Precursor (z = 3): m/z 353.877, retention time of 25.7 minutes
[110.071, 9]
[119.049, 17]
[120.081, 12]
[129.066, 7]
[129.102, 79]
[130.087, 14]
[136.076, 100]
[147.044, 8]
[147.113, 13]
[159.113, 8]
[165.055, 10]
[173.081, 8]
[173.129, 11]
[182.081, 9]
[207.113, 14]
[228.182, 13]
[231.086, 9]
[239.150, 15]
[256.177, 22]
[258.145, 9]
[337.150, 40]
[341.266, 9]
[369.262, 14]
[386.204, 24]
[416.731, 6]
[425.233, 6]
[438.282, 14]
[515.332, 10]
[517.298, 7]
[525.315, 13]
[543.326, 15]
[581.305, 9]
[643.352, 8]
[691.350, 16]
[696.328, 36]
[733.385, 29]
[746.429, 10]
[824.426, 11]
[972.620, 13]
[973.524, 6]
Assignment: RVISSIEQK
Conf.: 65%
Other contenders: RVLSSIEQK, 30%
These differ only by I and L, which have the same mass.
Identified fragments for the leading candidate:
y1: 147.113
y4: 517.298
b2: 256.177
b3: 369.262
b5: 543.326
y1-18: 129.102
y1-17: 130.087
y2-17: 258.145
y3-18: 386.204
b2-17: 239.150
b2-17^2: 120.081
b4-18: 438.282
b5-18: 525.315
a2: 228.182
a3: 341.266
a5: 515.332

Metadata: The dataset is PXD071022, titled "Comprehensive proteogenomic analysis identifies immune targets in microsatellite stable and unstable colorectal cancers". Taxon: Homo sapiens. Recorded for this sample: material: primary tumor tissue (colon); clinical group: colorectal adenocarcinoma; extract: HLA class I peptides (W6/32 immunoprecipitation). The analysis was done without digesting the sample with a protease. Data acquired on Orbitrap Ascend.